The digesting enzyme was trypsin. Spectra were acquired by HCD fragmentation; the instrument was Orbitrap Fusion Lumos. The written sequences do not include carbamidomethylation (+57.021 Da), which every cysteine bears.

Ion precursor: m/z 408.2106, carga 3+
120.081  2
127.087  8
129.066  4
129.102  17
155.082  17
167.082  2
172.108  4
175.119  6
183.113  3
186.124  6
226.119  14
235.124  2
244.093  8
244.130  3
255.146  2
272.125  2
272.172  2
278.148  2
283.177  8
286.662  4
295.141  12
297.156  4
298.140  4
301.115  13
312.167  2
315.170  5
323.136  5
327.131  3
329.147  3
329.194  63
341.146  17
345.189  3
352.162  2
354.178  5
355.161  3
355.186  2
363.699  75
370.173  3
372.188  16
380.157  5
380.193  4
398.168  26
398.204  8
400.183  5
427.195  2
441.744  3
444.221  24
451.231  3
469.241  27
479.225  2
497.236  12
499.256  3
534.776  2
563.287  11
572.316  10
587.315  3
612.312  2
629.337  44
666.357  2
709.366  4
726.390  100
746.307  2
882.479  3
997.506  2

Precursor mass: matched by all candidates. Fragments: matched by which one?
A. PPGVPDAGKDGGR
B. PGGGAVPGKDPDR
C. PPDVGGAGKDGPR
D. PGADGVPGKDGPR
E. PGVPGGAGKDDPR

Answer: D

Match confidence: 99%
Peak annotations:
- 127.087: a2
- 129.066: int. GA
- 155.082: b2
- 175.119: y1
- 186.124: int. GK
- 226.119: b3
- 244.093: int. GAD
- 244.130: int. KD
- 255.146: y2-NH3
- 272.125: int. DGV
- 272.172: y2
- 278.148: y5-NH3^2+
- 283.177: int. PGK
- 286.662: y5^2+
- 301.115: int. GADG
- 312.167: y3-NH3
- 315.170: y6^2+
- 323.136: b4-H2O
- 329.194: y3
- 341.146: b4
- 355.186: y7-NH3^2+
- 363.699: y7^2+
- 370.173: a5
- 380.157: b5-H2O
- 398.168: b5
- 398.204: int. PGKD
- 427.195: y4-NH3
- 441.744: y9^2+
- 444.221: y4
- 469.241: a6
- 479.225: b6-H2O
- 497.236: b6
- 499.256: y10^2+
- 534.776: y11^2+
- 563.287: y12^2+
- 572.316: y5
- 612.312: y6-NH3
- 629.337: y6
- 709.366: y7-NH3
- 726.390: y7
- 882.479: y9
- 997.506: y10